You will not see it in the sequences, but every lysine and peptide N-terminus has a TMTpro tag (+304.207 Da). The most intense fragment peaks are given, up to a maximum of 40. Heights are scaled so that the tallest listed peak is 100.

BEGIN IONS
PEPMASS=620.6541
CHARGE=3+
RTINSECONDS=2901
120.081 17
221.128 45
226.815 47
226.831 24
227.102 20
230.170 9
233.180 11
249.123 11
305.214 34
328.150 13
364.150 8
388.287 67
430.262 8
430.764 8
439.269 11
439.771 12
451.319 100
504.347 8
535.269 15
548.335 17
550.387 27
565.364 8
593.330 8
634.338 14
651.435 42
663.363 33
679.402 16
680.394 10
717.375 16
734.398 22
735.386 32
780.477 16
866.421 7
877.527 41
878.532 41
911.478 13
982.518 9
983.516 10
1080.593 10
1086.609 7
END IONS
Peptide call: DDVTPMAM[+15.9949]GGNK
How sure: 55%
Could also be: DDVTPM[+15.9949]AMGGNK [40%]
Too few site-determining ions to place the modification firmly.
Identified fragments for the leading candidate: y1 (451.319); y2 (565.364); y4 (679.402); b2 (535.269); b3 (634.338); b4 (735.386); y2-NH3 (548.335); b4-H2O (717.375); whole tag (305.214)

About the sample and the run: enzyme=trypsin. Instrument for these spectra: Orbitrap Fusion Lumos.